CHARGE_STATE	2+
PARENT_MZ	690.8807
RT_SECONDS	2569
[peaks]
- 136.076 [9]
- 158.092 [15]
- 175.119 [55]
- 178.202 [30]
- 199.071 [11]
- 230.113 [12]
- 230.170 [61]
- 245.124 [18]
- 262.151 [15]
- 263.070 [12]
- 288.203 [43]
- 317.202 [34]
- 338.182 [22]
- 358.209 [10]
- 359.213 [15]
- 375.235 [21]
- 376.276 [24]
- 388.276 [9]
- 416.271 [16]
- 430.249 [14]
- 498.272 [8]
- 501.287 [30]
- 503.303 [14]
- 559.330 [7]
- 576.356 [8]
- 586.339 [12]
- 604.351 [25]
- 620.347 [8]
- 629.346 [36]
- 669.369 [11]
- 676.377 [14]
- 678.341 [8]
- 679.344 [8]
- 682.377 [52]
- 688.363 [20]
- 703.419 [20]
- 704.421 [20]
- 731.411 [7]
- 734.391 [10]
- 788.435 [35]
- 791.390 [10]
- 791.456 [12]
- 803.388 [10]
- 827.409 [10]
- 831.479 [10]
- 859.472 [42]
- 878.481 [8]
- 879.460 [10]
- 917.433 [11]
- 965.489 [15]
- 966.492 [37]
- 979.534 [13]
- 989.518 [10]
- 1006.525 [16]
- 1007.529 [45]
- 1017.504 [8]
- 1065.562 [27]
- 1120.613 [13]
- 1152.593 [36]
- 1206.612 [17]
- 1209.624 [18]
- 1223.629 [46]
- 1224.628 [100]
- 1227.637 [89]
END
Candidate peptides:
1. [TMT6plex]-SVSTVSSELSR, very strong
Elemental formula: C54[13C]4H102N15[15N]O22; Calculated monoisotopic mass: 1379.7459 Da; Precursor error: +0.7 ppm; Matched intensity: 29%; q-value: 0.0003; Source protein: Lipid transferase CIDEB (Cideb, O70303); Species: Mus musculus; Precursor neutral mass: 1379.747 Da; Order not shown by the fragments: S6-E8
Peaks accounted for: 158.092 y1-NH3+, 175.119 y1+, 230.170 whole tag, 245.124 y2-NH3+, 262.151 y2+, 317.202 b1+, 358.209 y3-NH3+, 375.235 y3+, 388.276 a2+, 416.271 b2+, 503.303 b3+, 576.356 a4+, 586.339 b4-H2O+, 604.351 b4+, 678.341 y6+, 703.419 b5+, 859.472 b7-H2O+, 965.489 y9+, 1006.525 b8+

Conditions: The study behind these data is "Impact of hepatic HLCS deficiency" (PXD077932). Taxonomy: Mus musculus. Liver lysed in 8 M urea/TEAB, digested with LysC and trypsin, TMT 10-plex labelled, basic pH reverse-phase fractionation into 24 fractions, each run 2 h on Easy nLC 1200 with Orbitrap Fusion Lumos, HCD MS2. Recorded for this sample: run type: fraction series; material: liver; genotype: Hlcs floxed; time: 24 h fasted; tmt mix: eGFP-injected control and iCre-injected Hlcs liver knockout; fraction: 18. Protease: trypsin. Mass spectrometer Orbitrap Fusion Lumos, fragmentation HCD.